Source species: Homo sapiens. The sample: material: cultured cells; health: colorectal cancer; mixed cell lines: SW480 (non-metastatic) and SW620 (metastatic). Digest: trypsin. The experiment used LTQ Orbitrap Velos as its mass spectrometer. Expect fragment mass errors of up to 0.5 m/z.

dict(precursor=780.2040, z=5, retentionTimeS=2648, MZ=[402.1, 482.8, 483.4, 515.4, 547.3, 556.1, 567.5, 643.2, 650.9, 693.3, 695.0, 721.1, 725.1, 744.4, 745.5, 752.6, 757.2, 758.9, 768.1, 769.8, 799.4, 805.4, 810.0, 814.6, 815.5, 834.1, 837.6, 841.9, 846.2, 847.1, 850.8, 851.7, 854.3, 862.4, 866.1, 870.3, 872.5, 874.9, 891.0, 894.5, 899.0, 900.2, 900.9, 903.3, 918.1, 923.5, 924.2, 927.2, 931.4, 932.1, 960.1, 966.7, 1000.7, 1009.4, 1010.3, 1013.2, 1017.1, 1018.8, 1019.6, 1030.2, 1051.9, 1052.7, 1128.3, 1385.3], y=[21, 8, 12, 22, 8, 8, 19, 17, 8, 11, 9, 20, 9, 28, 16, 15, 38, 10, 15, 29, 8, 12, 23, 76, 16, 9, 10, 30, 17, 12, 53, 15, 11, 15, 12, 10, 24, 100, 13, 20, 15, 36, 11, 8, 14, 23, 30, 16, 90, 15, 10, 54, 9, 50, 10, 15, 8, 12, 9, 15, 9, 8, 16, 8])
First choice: KLQELSSKADEASELAC[Carbamidomethyl]PTPKEDGLAQQQTQLNLR
Probability correct: 0.99
Elemental formula: C163H274N48O60S | Calculated monoisotopic mass: 3895.9586 Da | Share of listed intensity explained: 39% | Bond coverage: 14 of 34 | Source protein: Fatty acid synthase (FASN, P49327) | Residues: 2186-2220 | Measured neutral mass: 3895.984 Da | Order not fixed by the main ion series: K1-A12, S13-E14, P18-T19, P20-L25, N33-R35
Assignments:
402.1,y3
515.4,y4
643.2,y5
650.9,b12++
744.4,y6
745.5,y6 isotope
757.2,y20+++
758.9,b14++
837.6,y22+++ or b23-H2O+++
850.8,b16++
872.5,y7
900.2,b25+++
931.4,b17++
966.7,b27+++
1009.4,b28+++
1030.2,b19++
1051.9,b29+++
1385.3,b26++